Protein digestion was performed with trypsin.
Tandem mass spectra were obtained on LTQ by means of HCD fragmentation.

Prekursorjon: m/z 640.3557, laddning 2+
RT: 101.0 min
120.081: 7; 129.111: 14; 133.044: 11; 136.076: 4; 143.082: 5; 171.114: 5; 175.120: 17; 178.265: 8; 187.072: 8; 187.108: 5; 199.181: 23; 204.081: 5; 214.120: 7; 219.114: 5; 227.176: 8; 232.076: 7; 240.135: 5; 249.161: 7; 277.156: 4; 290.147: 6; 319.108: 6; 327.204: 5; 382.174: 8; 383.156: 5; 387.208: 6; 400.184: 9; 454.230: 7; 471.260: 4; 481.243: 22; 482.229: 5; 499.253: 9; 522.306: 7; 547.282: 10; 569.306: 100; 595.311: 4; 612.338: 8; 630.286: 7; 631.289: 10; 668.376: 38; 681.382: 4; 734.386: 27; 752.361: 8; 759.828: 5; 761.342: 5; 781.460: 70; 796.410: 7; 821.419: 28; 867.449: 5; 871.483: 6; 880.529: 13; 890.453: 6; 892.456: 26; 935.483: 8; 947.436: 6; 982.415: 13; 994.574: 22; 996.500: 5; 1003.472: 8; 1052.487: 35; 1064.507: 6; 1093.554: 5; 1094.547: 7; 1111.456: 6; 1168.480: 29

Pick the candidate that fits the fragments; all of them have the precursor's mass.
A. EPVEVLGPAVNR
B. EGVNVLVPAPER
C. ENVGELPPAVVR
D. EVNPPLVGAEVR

Answer: B

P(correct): 99%
Peak identities: 175.120 -> y1, 569.306 -> y5, 668.376 -> y6, 781.460 -> y7, 880.529 -> y8, 994.574 -> y9, 187.072 -> b2, 400.184 -> b4, 499.253 -> b5, 612.338 -> b6, 382.174 -> b4-H2O, 383.156 -> b4-NH3, 481.243 -> b5-H2O, 482.229 -> b5-NH3, 595.311 -> b6-NH3, 471.260 -> a5, 214.120 -> VN internal, 327.204 -> NVL internal
Likely co-fragmented peptide: LLC[Carbamidomethyl]ASPDYLAR (2+), giving 227.176 -> b2, 387.208 -> b3, 522.306 -> y4, 734.386 -> y6, 821.419 -> y7, 892.456 -> y8, 1052.487 -> y9